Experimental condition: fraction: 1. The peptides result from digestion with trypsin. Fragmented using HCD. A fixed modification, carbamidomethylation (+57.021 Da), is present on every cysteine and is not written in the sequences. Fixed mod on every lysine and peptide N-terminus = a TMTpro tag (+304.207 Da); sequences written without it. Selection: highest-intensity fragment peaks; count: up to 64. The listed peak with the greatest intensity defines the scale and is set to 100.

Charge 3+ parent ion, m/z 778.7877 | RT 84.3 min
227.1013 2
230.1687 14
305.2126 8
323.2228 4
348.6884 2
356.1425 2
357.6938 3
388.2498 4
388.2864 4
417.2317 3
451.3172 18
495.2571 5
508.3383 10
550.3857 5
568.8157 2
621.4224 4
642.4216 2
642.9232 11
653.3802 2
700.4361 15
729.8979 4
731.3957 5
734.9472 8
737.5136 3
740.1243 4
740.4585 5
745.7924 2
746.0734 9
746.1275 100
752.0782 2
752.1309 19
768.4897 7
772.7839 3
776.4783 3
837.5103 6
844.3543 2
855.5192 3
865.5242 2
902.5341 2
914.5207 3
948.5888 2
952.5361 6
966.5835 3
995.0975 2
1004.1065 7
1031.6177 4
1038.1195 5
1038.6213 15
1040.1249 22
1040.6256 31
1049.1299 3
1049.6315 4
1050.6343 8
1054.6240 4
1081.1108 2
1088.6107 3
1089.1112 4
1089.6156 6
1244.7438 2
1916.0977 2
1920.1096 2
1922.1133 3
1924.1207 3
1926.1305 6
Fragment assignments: 305.2126 = intact tag; 451.3172 = y(1); 508.3383 = y(2); 621.4224 = y(3); 642.9232 = b(3)^2; 700.4361 = b(4)^2; 734.9472 = b(5)-H3PO4^2; 737.5136 = b(1); 746.1275 = precursor-H3PO4^3; 768.4897 = y(4); 772.7839 = precursor-H2O^3; 837.5103 = y(5)-H3PO4; 952.5361 = y(6)-H3PO4
Match: KKDDS(ph)FLGK
Confidence: very high
Mods: phosphorylation on S5
Observed mass: 2333.341 Da
Residues whose order the peaks leave open: K2-D3